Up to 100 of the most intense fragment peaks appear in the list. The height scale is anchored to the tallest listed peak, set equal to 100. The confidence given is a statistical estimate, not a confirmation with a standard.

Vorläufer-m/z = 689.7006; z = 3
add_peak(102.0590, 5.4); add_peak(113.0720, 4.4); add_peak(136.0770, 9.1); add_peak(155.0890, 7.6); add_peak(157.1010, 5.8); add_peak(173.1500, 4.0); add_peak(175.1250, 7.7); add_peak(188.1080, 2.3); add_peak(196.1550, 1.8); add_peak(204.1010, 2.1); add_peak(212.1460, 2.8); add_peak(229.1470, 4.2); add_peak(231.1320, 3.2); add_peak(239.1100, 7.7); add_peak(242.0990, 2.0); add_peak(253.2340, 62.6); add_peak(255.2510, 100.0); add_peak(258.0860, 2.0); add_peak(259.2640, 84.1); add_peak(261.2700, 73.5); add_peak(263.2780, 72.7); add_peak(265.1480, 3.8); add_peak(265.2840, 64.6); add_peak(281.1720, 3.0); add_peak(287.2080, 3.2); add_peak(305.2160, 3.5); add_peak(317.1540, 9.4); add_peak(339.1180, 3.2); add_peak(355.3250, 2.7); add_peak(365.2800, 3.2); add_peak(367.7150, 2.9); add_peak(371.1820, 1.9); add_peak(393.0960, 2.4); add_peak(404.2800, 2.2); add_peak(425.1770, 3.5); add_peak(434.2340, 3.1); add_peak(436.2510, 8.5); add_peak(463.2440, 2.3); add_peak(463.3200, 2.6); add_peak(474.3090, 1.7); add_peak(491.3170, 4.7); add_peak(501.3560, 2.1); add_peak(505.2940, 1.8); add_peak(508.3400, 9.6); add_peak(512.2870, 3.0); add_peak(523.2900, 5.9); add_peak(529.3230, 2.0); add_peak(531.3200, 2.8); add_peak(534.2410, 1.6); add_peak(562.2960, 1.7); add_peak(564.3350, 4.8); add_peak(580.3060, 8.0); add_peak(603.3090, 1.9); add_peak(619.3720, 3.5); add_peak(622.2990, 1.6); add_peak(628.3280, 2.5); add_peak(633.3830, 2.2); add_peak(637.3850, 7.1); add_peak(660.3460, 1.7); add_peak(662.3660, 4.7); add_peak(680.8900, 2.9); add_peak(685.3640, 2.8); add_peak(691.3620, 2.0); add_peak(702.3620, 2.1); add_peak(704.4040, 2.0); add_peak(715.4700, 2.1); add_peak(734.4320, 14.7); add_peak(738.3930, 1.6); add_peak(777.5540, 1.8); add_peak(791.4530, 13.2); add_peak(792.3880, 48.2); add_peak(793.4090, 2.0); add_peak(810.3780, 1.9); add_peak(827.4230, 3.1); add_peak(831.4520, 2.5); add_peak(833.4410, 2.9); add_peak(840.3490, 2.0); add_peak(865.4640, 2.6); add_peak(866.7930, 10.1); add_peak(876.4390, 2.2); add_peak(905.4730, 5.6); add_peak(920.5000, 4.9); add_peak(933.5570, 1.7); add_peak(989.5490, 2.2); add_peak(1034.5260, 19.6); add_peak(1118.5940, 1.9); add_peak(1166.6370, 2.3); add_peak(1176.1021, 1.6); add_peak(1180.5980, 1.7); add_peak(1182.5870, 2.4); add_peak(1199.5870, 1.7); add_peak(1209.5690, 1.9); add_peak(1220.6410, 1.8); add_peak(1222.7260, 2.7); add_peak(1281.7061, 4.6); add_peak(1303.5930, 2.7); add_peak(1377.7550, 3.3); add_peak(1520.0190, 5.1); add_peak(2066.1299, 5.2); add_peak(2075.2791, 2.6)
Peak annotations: [(508.3400, "y(2)"), (637.3850, "y(3)"), (734.4320, "y(4)"), (367.7150, "y(4) 2+"), (791.4530, "y(5)"), (920.5000, "y(6)"), (436.2510, "b(1)"), (523.2900, "b(2)"), (580.3060, "b(3)"), (792.3880, "b(5)"), (905.4730, "b(6)"), (1034.5260, "b(7)"), (491.3170, "y(2)-NH3"), (619.3720, "y(3)-H2O"), (562.2960, "b(3)-H2O"), (305.2160, "tag ion")]
Proposed peptide: [TMTpro]-MSGPDIEIEGPEGK[TMTpro] (confidence 0.99)
Molecular formula: C77[13C]14H149N17[15N]4O30S; Matched intensity: 19%; Cleavages seen: 11 of 13; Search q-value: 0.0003; Precursor neutral mass: 2066.080 Da; Order not shown by the fragments: P4-D5, G13-K14

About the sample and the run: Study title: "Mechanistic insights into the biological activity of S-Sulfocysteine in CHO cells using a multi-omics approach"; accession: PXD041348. The biological material was derived from Cricetulus griseus. Conditions of this sample: run type: fraction series; strain: CHO-K1 GS; material: cells; extract: tryptic peptides, high pH reversed-phase fraction; fraction: fraction 2. The protease used was trypsin. What were the spectra measured on? timsTOF Pro.